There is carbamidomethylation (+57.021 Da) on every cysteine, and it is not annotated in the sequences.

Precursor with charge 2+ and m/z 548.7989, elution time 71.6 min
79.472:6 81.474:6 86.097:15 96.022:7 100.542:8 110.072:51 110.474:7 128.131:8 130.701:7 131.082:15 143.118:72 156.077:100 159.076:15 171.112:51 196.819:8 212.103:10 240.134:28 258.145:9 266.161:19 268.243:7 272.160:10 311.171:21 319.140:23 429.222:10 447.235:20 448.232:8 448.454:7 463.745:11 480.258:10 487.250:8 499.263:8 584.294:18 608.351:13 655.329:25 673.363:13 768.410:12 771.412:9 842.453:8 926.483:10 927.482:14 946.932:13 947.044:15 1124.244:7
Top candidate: VASALAHKYH
Confidence: firm
Mass error: +0.7 ppm
Matched intensity: 73%
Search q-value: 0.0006
Measured neutral mass: 1095.583 Da
Order taken from the database: none
Ion assignments:
y1 +H: 156.077
y2 +Y: 319.140
y3 +K: 447.235
y4 +H: 584.294
y5 +A: 655.329
y6 +L: 768.410
y8 +SA: 926.483
y8^2: 463.745
y9^2 +A: 499.263
b2 +VA: 171.112
b3 +S: 258.145
y3-H2O: 429.222
b3-H2O: 240.134
b4-H2O: 311.171
a2: 143.118
internal-AS-CO: 131.082
internal-AS: 159.076
internal-HK: 266.161
internal-SAL: 272.160
imm L/I: 86.097
imm H: 110.072

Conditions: Origin (species): Rattus norvegicus. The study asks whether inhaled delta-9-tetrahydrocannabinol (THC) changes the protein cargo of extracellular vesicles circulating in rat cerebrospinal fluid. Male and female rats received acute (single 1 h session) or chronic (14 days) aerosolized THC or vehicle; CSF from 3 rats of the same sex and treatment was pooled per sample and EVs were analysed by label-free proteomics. The sample: strain: Wistar; material: cerebrospinal fluid extracellular vesicles; extract: size-exclusion EV isolation, RIPA lysis, tryptic digest. The enzyme used for digestion was trypsin. The measurements were made on Q Exactive HF-X.